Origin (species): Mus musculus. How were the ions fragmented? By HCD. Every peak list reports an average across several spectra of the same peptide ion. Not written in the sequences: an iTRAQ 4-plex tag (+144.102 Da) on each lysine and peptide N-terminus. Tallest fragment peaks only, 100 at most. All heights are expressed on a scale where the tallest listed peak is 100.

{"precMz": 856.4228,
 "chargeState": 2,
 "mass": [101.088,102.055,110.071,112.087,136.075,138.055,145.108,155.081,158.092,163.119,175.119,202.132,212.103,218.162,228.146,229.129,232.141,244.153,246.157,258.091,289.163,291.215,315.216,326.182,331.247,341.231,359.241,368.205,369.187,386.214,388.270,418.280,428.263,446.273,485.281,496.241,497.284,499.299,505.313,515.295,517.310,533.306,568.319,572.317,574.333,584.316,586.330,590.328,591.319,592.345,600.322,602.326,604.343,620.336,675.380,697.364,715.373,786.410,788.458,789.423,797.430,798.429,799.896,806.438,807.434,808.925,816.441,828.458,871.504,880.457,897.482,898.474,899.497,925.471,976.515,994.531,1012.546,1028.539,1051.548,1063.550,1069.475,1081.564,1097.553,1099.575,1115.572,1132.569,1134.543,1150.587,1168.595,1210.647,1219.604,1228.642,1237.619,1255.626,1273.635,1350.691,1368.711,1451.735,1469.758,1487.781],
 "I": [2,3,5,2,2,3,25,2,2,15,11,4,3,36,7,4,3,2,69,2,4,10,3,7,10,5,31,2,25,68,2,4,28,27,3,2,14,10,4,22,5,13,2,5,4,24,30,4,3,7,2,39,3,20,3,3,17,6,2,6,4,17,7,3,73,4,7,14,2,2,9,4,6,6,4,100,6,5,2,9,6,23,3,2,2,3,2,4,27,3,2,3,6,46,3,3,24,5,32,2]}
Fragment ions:
102.055 Imm-E
112.087 Imm-R-NH3
145.108 tag ion
155.081 internal PG
158.092 y1-NH3
175.119 y1
212.103 internal PGG
218.162 a1
232.141 y2
246.157 b1
289.163 y3
331.247 a2
341.231 b2-H2O
359.241 b2
368.205 y4-H2O
369.187 y4-NH3
386.214 y4
418.280 a3
428.263 b3-H2O
446.273 b3
499.299 y5
505.313 a4
515.295 b4-H2O
533.306 b4
568.319 y6-H2O
586.330 y6
592.345 a5
602.326 b5-H2O
620.336 b5
697.364 y7-H2O
715.373 y7
786.410 b7-H3PO4
807.434 parent-H3PO4(2+)
828.458 y8
897.482 y9-H3PO4
898.474 y9-H3PO4 iso1
899.497 b8-H3PO4
994.531 y10-H3PO4
1028.539 b9-H3PO4
1081.564 y11-H3PO4
1115.572 b10-H3PO4
1168.595 y12-H3PO4
1255.626 y13-H3PO4
1368.711 y14-H3PO4
Top candidate: TISSSPS[+79.9663]IESLPGGR, 95%
Modifications: phosphorylation on S7
Calculated mass: 1710.8311 Da
Share of listed intensity explained: 74%
Bonds covered: 13 of 14
Protein: TBC1 domain family member 5 (Tbc1d5, Q80XQ2)
Protein positions: 559-573
Protein's organism: Mus musculus
Stretches of unproven order: P6-S7